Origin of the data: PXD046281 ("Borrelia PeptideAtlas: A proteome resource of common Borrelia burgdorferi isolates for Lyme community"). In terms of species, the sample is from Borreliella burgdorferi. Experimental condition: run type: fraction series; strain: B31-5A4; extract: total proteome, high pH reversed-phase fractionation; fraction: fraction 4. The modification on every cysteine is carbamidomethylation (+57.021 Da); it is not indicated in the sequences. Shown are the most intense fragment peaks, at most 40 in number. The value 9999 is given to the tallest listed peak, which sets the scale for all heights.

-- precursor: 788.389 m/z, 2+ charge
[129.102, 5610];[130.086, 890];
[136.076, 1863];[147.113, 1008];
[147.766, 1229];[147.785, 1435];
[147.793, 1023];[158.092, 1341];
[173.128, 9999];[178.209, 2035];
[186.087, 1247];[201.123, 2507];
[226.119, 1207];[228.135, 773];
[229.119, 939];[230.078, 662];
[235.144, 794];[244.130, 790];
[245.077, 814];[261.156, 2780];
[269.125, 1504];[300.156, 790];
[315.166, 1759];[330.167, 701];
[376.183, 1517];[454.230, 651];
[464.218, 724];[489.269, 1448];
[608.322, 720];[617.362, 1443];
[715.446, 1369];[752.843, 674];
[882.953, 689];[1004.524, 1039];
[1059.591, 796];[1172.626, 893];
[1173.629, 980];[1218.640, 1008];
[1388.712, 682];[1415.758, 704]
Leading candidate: unassigned